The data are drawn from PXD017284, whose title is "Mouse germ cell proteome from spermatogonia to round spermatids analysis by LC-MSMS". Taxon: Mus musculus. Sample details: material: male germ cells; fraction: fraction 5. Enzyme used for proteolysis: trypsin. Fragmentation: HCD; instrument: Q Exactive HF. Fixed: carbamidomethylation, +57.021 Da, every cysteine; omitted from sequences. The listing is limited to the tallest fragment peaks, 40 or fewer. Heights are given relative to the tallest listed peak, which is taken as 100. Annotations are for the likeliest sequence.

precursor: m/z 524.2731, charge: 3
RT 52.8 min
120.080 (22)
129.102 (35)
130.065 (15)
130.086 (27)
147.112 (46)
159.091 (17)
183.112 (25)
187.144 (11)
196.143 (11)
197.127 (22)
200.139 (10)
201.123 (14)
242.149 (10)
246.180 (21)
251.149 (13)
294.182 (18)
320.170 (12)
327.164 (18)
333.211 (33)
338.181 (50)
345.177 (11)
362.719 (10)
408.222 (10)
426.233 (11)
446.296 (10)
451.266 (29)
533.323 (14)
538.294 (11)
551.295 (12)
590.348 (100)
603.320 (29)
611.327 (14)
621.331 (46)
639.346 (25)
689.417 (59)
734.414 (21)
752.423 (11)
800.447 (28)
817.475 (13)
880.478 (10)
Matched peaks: {"imm. F": 120.080, "y1-H2O": 129.102, "y1-NH3": 130.086, "y1": 147.112, "imm. W": 159.091, "y3++": 183.112, "b2": 242.149, "y2": 294.182, "y4": 551.295}
Proposed peptide: QLASHQNIQWAFK
Reliability: 90%
Molecular formula: C72H107N21O19
Precursor mass error: -4.9 ppm
Intensity explained: 23%
Bond coverage: 5 of 12
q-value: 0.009
Measured neutral mass: 1569.797 Da
Residues the ladder does not order: Q1-L2, A3-Q9
Looks chimeric with: VTHLSTLQVGSLSVK, 3+, precursor 523.64. Ions: b2 201.123, y2 246.180, y3 333.211, b3 338.181, y4 446.296, b4 451.266, y5 533.323, b5 538.294, y6 590.348, b6 639.346, y7 689.417, b7 752.423, y8 817.475